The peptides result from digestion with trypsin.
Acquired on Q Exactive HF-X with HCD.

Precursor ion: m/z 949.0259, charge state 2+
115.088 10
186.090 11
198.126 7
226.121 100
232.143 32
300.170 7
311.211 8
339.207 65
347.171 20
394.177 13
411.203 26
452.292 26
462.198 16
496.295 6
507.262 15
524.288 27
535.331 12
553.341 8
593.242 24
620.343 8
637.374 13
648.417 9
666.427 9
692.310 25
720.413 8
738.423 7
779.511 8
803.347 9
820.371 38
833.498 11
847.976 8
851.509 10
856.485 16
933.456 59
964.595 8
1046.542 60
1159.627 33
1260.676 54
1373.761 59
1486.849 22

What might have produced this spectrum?
ANPQILTLLLQVMDDGR (99%)

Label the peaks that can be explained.
m/z 226.12: internal PQ
m/z 339.21: internal PQI
m/z 1046.54: y9
m/z 933.46: y8
m/z 1373.76: y12
m/z 1260.68: y11
m/z 820.37: y7
m/z 1159.63: y10
m/z 232.14: y2
m/z 524.29: b5
m/z 411.20: b4
m/z 452.29: internal PQIL
m/z 692.31: y6
m/z 593.24: y5
m/z 1486.85: y13
m/z 347.17: y3
m/z 462.20: y4
m/z 856.49: y15 2+
m/z 507.26: b5-NH3
m/z 394.18: b4-NH3
m/z 637.37: b6
m/z 186.09: b2
m/z 833.50: b8-H2O
m/z 851.51: b8
m/z 666.43: internal PQILTL
m/z 803.35: y7-NH3
m/z 847.98: y15-NH3 2+
m/z 553.34: internal PQILT
m/z 964.60: b9
m/z 620.34: b6-NH3
m/z 720.41: b7-H2O
m/z 738.42: b7
m/z 198.13: internal PQ-CO
m/z 496.30: a5

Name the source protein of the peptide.
ATP-dependent Clp protease ATP-binding subunit (KII88_08540, A0AB35G192, Leuconostoc gelidum), residues 541 to 557 (not unique: other genes encoding it, 2).

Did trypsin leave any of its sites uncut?
None were missed.

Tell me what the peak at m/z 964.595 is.
The ion observed at m/z 964.595 is b9. It represents the first 9 residues (ANPQILTLL), charge 1+.

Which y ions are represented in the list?
y2, y3, y4, y5, y6, y7, y8, y9, y10, y11, y12, y13 and y15.